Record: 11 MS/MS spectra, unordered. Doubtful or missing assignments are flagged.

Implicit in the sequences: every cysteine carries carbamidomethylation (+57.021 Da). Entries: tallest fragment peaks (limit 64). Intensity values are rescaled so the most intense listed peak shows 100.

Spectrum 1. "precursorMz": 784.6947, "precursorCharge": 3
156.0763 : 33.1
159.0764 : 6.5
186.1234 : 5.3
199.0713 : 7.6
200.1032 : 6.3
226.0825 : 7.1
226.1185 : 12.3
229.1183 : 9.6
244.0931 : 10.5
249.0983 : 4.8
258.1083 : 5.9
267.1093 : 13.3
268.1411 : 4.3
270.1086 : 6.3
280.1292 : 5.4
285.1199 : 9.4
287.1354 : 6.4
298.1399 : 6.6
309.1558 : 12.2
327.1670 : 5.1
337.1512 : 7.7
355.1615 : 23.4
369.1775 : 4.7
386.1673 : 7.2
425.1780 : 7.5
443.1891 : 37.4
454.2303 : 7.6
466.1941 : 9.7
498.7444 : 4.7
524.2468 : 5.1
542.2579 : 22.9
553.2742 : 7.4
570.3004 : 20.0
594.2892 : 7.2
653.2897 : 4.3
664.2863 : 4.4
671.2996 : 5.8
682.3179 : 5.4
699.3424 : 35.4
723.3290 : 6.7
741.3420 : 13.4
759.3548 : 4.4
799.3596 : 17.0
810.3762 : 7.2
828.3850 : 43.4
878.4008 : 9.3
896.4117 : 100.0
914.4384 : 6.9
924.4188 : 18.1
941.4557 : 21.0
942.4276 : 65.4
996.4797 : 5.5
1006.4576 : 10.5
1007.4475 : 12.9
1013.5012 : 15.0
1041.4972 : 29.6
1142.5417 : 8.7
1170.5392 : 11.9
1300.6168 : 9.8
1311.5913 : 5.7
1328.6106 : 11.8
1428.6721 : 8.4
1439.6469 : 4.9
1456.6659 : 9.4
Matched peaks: 896.41 -> y9; 942.43 -> b8; 828.39 -> b7; 443.19 -> y4; 699.34 -> b6; 156.08 -> y1; 1041.50 -> b9; 355.16 -> internal-PGAE; 542.26 -> y5; 570.30 -> b5; 924.42 -> b8-H2O; 799.36 -> y8; 1013.50 -> a9; 267.11 -> y2-H2O; 1007.45 -> y10-NH3; 226.12 -> internal-QP; 1170.54 -> b10; 1328.61 -> b12; 244.09 -> internal-EN; 1006.46 -> y10-H2O; 1300.62 -> a12; 229.12 -> internal-VE; 285.12 -> y2; 1456.67 -> b13; 878.40 -> y9-H2O; 1142.54 -> a10; 1428.67 -> a13; 454.23 -> internal-PGAEV; 425.18 -> y4-H2O; 553.27 -> b5-NH3; 810.38 -> b7-H2O; 386.17 -> y3; 226.08 -> internal-EN-H2O; 914.44 -> a8; 159.08 -> internal-SA; 287.14 -> internal-SAQ; 200.10 -> internal-AQ; 258.11 -> internal-GAE; 671.30 -> y6; 1311.59 -> y13; 682.32 -> b6-NH3; 524.25 -> y5-H2O; 1439.65 -> b13-NH3; 268.14 -> b2-NH3; 653.29 -> y6-H2O
Top candidate: QRADVEENVESAQPGAEVGTEH
Probability correct: 99%
Error: -0.1 ppm; Source protein: Large ribosomal subunit protein mL44 (mrpl-44, P34384)

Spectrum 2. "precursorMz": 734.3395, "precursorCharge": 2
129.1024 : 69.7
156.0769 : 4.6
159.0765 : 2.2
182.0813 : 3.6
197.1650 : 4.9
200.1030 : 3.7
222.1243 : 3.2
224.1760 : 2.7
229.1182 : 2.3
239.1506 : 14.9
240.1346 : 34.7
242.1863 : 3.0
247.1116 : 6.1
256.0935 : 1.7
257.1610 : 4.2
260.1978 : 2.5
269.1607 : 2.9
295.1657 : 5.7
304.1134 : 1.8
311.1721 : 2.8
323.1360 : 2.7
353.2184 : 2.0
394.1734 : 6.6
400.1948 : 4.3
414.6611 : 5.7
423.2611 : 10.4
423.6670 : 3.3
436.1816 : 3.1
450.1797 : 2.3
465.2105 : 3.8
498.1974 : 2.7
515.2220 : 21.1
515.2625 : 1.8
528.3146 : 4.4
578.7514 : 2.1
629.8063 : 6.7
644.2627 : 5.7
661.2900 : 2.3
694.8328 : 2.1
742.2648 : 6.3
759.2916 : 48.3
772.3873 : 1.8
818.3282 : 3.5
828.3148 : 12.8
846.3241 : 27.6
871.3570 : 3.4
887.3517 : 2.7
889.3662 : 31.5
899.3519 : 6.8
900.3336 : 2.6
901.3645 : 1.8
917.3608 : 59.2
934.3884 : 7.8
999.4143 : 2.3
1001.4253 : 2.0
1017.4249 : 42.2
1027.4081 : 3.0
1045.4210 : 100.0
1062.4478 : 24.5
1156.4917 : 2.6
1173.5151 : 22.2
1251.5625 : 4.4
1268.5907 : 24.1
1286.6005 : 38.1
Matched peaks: 1045.42 -> b9; 917.36 -> b8; 759.29 -> b6; 1017.42 -> a9; 1286.60 -> b11; 889.37 -> a8; 846.32 -> b7; 1268.59 -> b11-H2O; 1173.52 -> b10; 515.22 -> b4; 828.31 -> b7-H2O; 423.26 -> y3; 899.35 -> b8-H2O; 742.26 -> b6-NH3; 295.17 -> y2; 414.66 -> b7-H2O++; 644.26 -> b5; 400.19 -> b3; 257.16 -> internal-QK; 200.10 -> internal-AQ; 182.08 -> y1; 818.33 -> a7; 423.67 -> b7++; 1027.41 -> b9-H2O; 242.19 -> internal-KL; 498.20 -> b4-NH3; 900.33 -> b8-NH3; 1156.49 -> b10-NH3; 450.18 -> b8-H2O++; 159.08 -> internal-SA; 578.75 -> b10-NH3++
Top candidate: RNEDEDSAQKLY
Probability correct: 99%
Error: +0.5 ppm; Source protein: Large ribosomal subunit protein eL31 (rpl-31, Q9U332)

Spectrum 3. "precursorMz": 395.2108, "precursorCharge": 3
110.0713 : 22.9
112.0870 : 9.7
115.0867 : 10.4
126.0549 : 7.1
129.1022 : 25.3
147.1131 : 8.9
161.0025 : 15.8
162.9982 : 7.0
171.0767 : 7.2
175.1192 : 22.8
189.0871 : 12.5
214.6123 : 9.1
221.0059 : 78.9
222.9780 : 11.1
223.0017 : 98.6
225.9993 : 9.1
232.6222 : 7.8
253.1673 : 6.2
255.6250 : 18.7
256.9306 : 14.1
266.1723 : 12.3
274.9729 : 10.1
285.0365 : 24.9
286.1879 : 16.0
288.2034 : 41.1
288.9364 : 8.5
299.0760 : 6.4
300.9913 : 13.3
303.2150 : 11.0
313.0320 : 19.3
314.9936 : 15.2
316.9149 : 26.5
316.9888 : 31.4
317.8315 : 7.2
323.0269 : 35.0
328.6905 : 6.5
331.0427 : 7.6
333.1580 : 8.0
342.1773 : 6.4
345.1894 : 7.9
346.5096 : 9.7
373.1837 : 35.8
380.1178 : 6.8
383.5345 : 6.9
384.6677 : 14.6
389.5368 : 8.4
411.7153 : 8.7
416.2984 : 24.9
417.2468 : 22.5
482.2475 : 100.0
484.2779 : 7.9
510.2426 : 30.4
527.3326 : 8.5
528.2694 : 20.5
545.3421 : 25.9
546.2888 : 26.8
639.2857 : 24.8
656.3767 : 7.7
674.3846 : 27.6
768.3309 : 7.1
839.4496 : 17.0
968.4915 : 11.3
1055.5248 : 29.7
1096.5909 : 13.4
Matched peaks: 482.25 -> a4; 373.18 -> b3; 510.24 -> b4; 674.38 -> y5; 545.34 -> y4; 129.10 -> y1-H2O; 416.30 -> y3; 639.29 -> b5; 110.07 -> immonium H; 255.63 -> b4++; 286.19 -> y2-NH3; 384.67 -> b6++; 1096.59 -> y8; 189.09 -> a2; 303.22 -> y2; 112.09 -> immonium R-NH3; 147.11 -> y1; 527.33 -> y4-H2O; 389.54 -> parent-NH3+++; 345.19 -> a3; 484.28 -> y7++; 656.38 -> y5-H2O; 768.33 -> b6; 328.69 -> y5-H2O++
Top candidate: SERHEEIRK
Probability correct: 99%
Error: +0.0 ppm; Source protein: Large ribosomal subunit protein eL8 (rpl-7A, Q966C6)

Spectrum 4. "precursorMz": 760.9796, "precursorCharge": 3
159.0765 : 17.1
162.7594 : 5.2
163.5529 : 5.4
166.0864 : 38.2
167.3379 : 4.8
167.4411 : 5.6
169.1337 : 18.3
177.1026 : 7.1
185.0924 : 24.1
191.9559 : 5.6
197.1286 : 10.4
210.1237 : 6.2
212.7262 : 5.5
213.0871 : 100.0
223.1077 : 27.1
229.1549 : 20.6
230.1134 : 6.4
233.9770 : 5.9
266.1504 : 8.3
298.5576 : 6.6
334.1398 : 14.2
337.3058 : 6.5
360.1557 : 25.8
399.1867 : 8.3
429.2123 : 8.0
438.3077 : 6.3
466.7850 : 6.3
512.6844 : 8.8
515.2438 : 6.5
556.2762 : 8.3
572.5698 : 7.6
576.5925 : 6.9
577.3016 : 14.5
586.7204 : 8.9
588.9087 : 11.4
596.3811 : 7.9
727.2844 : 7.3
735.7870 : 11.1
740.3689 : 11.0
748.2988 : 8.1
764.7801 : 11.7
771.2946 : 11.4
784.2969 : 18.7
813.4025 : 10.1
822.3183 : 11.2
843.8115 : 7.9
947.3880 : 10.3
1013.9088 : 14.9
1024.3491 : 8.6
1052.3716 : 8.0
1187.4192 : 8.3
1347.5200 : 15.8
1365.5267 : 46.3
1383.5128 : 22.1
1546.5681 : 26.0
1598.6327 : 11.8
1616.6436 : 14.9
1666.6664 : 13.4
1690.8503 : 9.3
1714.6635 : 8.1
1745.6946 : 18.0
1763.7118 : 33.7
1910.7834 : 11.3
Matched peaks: 1365.53 -> y14; 166.09 -> y1; 1763.71 -> y18; 223.11 -> y2; 360.16 -> internal-PDF; 1745.69 -> y18-H2O; 159.08 -> b2; 1347.52 -> y14-H2O; 577.30 -> y6; 1666.67 -> y17; 1910.78 -> y19; 740.37 -> y7; 556.28 -> internal-PDFPV; 399.19 -> internal-PVSD
Top candidate: GTPDFPVSDGPSGSSDYPVSAGF with a calcium ion in place of two protons (+37.947 Da) (unlocalised)
Probability correct: 40%

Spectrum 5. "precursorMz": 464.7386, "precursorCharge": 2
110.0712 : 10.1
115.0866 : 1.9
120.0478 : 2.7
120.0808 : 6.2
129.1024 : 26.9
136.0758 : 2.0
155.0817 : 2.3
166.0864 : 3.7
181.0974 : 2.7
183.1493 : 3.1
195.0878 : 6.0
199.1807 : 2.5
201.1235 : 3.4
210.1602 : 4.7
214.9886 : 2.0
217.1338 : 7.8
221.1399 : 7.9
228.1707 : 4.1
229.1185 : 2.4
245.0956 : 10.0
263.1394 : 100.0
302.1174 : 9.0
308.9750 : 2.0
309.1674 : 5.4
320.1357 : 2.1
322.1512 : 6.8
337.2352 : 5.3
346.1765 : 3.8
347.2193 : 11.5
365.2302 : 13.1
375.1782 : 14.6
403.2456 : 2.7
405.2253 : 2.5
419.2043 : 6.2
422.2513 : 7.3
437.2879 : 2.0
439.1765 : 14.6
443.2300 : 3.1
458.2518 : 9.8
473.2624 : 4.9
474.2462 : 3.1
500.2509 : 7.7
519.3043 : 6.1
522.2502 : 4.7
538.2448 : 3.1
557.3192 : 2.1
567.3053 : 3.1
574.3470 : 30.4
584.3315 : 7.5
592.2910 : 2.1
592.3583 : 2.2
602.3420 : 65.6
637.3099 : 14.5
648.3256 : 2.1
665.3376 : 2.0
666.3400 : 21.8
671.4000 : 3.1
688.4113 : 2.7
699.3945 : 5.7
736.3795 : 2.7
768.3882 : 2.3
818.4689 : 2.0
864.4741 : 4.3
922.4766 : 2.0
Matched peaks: 263.14 -> y2; 602.34 -> b6-CH4SO; 666.34 -> b6; 439.18 -> internal-HGPM[Oxidation]; 637.31 -> y6-CH4SO; 365.23 -> b3; 347.22 -> b3-H2O; 110.07 -> immonium H; 302.12 -> internal-GPM[Oxidation]; 500.25 -> y5-CH4SO; 422.25 -> b4; 120.08 -> immonium F; 519.30 -> b5; 699.39 -> b7-CH4SO; 337.24 -> a3; 210.16 -> b2-H2O; 228.17 -> b2; 346.18 -> y3-CH4SO; 166.09 -> y1; 443.23 -> y4-CH4SO; 736.38 -> y7-CH4SO; 405.23 -> b4-NH3; 648.33 -> b6-H2O
Top candidate: KVHGPM[Oxidation]PF
Probability correct: 99%
Error: -1.1 ppm; Source protein: Peptidase M24 domain-containing protein (CELE_W08E12.7, Q9N5B3)

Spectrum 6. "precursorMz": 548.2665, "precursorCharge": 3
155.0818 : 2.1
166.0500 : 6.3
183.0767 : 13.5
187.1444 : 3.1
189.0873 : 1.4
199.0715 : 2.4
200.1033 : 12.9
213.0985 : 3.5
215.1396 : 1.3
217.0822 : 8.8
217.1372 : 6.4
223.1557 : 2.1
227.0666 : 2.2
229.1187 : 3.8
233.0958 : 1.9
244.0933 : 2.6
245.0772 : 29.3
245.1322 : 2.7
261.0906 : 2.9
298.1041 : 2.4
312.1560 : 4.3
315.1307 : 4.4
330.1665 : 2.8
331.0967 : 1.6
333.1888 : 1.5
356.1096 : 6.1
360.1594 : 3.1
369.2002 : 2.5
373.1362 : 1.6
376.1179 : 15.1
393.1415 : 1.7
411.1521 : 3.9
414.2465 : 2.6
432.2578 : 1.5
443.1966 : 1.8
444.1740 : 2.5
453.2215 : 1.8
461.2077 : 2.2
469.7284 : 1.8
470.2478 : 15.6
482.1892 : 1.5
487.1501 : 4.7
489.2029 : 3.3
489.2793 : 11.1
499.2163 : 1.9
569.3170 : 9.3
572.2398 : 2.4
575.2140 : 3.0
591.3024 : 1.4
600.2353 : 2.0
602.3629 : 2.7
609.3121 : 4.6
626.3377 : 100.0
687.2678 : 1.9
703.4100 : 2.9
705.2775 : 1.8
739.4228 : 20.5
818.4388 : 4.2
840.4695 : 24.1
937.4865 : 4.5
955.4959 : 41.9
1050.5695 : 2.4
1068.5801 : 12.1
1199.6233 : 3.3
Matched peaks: 626.34 -> y6; 955.50 -> y9; 245.08 -> internal-DE; 840.47 -> y8; 739.42 -> y7; 470.25 -> y4; 376.12 -> internal-DEM; 183.08 -> b2-NH3; 200.10 -> b2; 1068.58 -> y10; 569.32 -> y5; 217.08 -> internal-DT; 217.14 -> internal-MI-CO; 609.31 -> y6-NH3; 937.49 -> y9-H2O; 315.13 -> b3; 312.16 -> internal-IDT-H2O; 229.12 -> internal-ID; 213.10 -> y2; 1199.62 -> y11; 489.20 -> internal-DEMI; 187.14 -> internal-TI-CO; 360.16 -> internal-MID; 575.21 -> b5; 261.09 -> internal-EM; 330.17 -> internal-IDT; 245.13 -> internal-MI; 244.09 -> internal-QD; 414.25 -> internal-GVTR; 444.17 -> b4; 369.20 -> y3; 1050.57 -> y10-H2O; 199.07 -> internal-DT-H2O; 298.10 -> b3-NH3; 461.21 -> internal-MIDT; 227.07 -> internal-DE-H2O; 233.10 -> internal-EM-CO; 453.22 -> y4-NH3; 373.14 -> internal-QDE; 189.09 -> internal-DT-CO; 215.14 -> internal-TI
Top candidate: AQDEMIDTIGVTRGH
Probability correct: 99%
Error: -0.2 ppm; Source protein: Large ribosomal subunit protein uL3 (rpl-3, P50880)

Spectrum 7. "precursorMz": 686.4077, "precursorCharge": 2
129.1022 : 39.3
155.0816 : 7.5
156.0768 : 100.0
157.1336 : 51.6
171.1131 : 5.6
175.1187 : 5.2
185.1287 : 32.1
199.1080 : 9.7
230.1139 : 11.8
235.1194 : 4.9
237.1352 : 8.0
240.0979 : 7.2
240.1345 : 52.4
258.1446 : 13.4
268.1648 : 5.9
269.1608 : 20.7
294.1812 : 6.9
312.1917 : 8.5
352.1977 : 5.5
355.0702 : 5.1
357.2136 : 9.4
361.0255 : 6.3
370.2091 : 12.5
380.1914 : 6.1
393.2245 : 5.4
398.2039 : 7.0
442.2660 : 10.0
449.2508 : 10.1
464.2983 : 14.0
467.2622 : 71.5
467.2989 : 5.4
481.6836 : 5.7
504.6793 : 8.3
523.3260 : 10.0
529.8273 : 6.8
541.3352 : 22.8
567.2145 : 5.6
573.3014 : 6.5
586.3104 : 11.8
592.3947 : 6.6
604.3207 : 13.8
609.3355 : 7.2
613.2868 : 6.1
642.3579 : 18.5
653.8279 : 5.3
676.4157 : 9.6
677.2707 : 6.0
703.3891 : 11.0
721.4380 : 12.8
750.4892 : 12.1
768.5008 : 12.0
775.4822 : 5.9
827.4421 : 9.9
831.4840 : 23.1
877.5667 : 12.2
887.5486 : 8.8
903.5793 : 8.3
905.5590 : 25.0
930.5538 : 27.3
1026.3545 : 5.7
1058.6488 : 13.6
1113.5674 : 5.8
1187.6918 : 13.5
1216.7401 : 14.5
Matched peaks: 156.08 -> y1; 467.26 -> y4; 240.13 -> internal-EK-H2O; 157.13 -> a2; 185.13 -> b2; 930.55 -> y8; 905.56 -> b8; 831.48 -> y7; 541.34 -> b5; 269.16 -> y2; 1216.74 -> b11; 464.30 -> internal-VKVH; 604.32 -> y5; 1058.65 -> y9; 1187.69 -> y10; 258.14 -> internal-EK; 370.21 -> y3; 877.57 -> a8; 750.49 -> b7-H2O; 768.50 -> b7; 586.31 -> y5-H2O; 703.39 -> y6; 449.25 -> y4-H2O; 523.33 -> b5-H2O; 442.27 -> b4; 199.11 -> internal-PT; 357.21 -> internal-EKV; 887.55 -> b8-H2O; 312.19 -> internal-PTL; 237.14 -> internal-VH; 294.18 -> internal-PTL-H2O; 529.83 -> y9++; 171.11 -> internal-PT-CO; 352.20 -> y6++; 235.12 -> internal-HP
Top candidate: AIEKVKVHPTLH
Probability correct: 99%
Error: -1.9 ppm; Source protein: K Homology domain-containing protein (vgln-1, Q17832)

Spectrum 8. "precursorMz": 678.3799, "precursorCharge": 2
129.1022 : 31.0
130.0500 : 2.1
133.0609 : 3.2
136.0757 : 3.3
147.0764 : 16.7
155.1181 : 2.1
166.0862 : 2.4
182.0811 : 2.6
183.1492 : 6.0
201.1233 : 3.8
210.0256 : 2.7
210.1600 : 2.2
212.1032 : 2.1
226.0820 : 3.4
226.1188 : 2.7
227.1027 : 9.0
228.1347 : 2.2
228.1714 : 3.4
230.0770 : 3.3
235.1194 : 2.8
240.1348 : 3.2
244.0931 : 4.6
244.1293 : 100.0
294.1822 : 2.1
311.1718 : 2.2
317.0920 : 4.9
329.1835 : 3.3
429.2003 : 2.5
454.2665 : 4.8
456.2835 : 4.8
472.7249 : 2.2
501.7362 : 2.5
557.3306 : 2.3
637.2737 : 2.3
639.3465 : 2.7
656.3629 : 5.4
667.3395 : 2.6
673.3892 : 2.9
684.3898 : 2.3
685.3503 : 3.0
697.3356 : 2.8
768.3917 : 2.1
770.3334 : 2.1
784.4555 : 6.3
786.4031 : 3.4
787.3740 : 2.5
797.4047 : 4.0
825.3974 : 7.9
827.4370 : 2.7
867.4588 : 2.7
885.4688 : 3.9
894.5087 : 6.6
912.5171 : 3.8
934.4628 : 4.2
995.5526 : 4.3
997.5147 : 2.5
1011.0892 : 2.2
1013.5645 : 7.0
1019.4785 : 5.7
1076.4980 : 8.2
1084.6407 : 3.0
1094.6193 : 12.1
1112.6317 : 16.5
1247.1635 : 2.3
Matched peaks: 244.13 -> y2; 147.08 -> y1; 1112.63 -> b10; 1094.62 -> b10-H2O; 227.10 -> y2-NH3; 1013.56 -> b9; 894.51 -> b8-H2O; 784.46 -> b7; 656.36 -> b6; 456.28 -> b4; 995.55 -> b9-H2O; 912.52 -> b8; 201.12 -> internal-TV; 228.17 -> b2; 329.18 -> internal-EAK; 1084.64 -> a10; 226.12 -> y2-H2O; 429.20 -> internal-LDEA; 311.17 -> internal-EAK-H2O; 210.16 -> b2-H2O; 130.05 -> y1-NH3
Top candidate: KVLDEAKQTVPQ
Probability correct: 99%
Error: -0.3 ppm; Source protein: RNA helicase (ddx-17, Q9XUW5)

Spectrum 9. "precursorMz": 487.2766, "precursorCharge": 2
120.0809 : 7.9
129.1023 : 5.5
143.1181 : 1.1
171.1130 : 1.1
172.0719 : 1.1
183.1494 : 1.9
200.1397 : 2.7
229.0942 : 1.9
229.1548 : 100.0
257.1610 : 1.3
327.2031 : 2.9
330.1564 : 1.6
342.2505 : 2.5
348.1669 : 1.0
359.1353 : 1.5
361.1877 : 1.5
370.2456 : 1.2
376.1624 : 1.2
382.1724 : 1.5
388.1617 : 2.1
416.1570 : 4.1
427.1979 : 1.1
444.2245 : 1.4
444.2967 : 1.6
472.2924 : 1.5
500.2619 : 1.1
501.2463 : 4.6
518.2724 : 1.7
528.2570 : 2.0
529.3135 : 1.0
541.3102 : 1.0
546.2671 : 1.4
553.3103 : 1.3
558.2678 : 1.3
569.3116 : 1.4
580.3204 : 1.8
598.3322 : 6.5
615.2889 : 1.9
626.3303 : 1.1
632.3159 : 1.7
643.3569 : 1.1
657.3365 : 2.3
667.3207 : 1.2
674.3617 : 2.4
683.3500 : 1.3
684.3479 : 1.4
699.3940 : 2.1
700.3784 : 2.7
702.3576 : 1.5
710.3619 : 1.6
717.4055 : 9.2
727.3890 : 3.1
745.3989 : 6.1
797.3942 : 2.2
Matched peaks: 229.15 -> y2; 717.41 -> a8; 120.08 -> immonium F; 598.33 -> b7; 745.40 -> b8; 727.39 -> b8-H2O; 200.14 -> b2; 342.25 -> a4; 229.09 -> internal-GNG; 580.32 -> b7-H2O; 257.16 -> b3; 376.16 -> internal-GNGF; 370.25 -> b4; 143.12 -> internal-GI-CO; 171.11 -> internal-GI; 172.07 -> internal-GN; 541.31 -> b6
Top candidate: AKGIGNGFPL
Probability correct: 99%
Error: -0.6 ppm; Source protein: Alanine--glyoxylate aminotransferase 2, mitochondrial (CELE_T09B4.8, O02158)

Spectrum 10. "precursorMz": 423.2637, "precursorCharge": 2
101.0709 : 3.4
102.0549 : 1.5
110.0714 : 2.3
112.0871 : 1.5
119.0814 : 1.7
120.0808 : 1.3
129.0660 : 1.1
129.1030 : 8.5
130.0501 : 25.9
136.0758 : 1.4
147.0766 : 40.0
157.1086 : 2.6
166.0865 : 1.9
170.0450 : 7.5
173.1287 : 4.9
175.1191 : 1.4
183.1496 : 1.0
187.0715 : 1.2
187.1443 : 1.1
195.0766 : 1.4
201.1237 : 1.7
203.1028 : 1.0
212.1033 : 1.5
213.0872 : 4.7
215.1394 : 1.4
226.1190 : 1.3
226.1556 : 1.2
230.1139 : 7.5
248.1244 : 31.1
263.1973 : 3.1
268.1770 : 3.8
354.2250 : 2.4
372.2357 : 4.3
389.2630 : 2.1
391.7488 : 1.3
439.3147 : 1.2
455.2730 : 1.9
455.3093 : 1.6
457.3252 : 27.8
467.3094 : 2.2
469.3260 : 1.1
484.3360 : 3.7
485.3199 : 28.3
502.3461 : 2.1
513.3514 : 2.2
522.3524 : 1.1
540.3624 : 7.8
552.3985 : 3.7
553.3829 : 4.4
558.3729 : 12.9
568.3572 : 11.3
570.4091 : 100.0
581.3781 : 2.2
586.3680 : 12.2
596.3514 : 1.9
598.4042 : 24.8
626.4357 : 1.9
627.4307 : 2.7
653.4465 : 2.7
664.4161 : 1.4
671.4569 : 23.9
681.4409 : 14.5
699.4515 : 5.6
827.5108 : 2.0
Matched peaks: 570.41 -> a5; 147.08 -> y1; 248.12 -> y2; 485.32 -> b4; 457.33 -> a4; 130.05 -> y1-NH3; 598.40 -> b5; 671.46 -> a6; 681.44 -> b6-H2O; 230.11 -> y2-H2O; 699.45 -> b6; 372.24 -> b3; 268.18 -> b2-NH3; 101.07 -> immonium Q; 354.23 -> b3-H2O; 581.38 -> b5-NH3; 467.31 -> b4-H2O; 112.09 -> immonium R-NH3; 129.07 -> y1-H2O
Top candidate: RKSLITQ
Probability correct: 99%
Error: -0.2 ppm

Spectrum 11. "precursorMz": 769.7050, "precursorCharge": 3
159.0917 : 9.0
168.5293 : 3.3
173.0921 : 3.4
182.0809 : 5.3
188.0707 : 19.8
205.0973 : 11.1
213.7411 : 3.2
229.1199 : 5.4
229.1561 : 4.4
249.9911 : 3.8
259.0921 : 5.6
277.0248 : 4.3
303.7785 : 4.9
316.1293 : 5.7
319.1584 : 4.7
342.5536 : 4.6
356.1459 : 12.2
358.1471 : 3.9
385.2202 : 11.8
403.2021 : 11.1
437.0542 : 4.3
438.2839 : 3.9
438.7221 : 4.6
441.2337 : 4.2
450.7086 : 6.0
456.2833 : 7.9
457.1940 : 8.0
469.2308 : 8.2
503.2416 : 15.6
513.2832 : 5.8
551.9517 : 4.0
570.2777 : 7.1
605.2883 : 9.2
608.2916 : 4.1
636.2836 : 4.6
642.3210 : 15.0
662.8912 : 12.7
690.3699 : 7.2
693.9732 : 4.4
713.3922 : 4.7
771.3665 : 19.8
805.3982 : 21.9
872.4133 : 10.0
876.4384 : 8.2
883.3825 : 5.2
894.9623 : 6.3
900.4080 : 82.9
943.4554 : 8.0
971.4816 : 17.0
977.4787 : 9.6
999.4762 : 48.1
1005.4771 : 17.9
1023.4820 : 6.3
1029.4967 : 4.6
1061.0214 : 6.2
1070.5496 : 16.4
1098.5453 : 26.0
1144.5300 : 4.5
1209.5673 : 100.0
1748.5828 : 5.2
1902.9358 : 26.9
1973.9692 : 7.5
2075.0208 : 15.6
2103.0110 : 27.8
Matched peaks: 1209.57 -> y10; 900.41 -> b7; 999.48 -> b8; 2103.01 -> b18; 1902.94 -> b16; 1098.55 -> b9; 771.37 -> b6; 971.48 -> a8; 1070.55 -> a9; 2075.02 -> a18; 642.32 -> b5; 385.22 -> b3; 205.10 -> y1; 872.41 -> a7; 605.29 -> y10++; 159.09 -> immonium W; 943.46 -> b16-NH3++; 1973.97 -> b17; 690.37 -> b12++; 450.71 -> b7++; 513.28 -> b4; 316.13 -> y2-H2O; 259.09 -> internal-EE; 229.12 -> internal-LD; 883.38 -> b7-NH3; 438.28 -> internal-PAIR
Top candidate: RLDQEEEVVPAIRHDDAEW
Probability correct: 99%
Error: +0.2 ppm; Source protein: Calponin-homology (CH) domain-containing protein (fln-1, U4PBJ9)

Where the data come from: The biological material was derived from Caenorhabditis elegans. Digestion enzyme: chymotrypsin.